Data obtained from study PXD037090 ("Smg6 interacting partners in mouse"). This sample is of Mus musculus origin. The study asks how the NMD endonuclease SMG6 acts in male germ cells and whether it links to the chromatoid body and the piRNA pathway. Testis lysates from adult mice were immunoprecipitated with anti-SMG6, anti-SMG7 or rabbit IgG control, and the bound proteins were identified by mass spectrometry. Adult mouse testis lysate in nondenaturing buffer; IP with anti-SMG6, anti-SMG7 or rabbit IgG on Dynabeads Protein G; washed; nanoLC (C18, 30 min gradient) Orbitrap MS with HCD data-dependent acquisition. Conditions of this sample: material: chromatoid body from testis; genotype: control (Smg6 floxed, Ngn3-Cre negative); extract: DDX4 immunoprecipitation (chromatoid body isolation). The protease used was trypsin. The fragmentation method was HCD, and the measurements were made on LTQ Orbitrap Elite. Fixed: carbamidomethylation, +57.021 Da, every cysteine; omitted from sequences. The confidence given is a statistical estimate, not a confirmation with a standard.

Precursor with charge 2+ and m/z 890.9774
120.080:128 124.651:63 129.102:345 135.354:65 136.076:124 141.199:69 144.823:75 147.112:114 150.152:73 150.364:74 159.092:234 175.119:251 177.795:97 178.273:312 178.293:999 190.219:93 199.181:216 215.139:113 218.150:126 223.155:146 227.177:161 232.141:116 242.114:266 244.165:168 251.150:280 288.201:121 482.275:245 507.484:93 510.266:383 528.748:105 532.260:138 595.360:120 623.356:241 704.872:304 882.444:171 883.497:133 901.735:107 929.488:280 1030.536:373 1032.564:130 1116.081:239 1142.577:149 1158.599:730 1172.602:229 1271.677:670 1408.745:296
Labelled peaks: y1 +R 175.119, y2 +G 232.141, y4 +NW 532.260, y8 929.488, y9 +T 1030.536, y10 +Q 1158.599, y11 +L 1271.677, y12 +H 1408.745, y12++ 704.872, b5 510.266, b6 +L 623.356, b3-H2O 242.114, internal-LL-CO 199.181, internal-TL 215.139, internal-LH-CO 223.155, internal-LL 227.177, internal-LH 251.150, imm(W) 159.092
Candidates:
1. ASTLHLQTGNLLNWGR [0.99]
Modified residues: none | Chemical formula: C78H125N25O23 | Monoisotopic mass: 1779.9380 Da | Precursor mass error: +1.3 ppm | Explained intensity: 52% | Backbone bonds with an ion: 8 of 15 | From protein: Glutamate--cysteine ligase regulatory subunit (Gclm, O09172) | Protein positions: 15-30 | Species: Mus musculus | Neutral mass: 1779.940 Da | Stretches of unproven order: A1-L4, G9-L12, N13-W14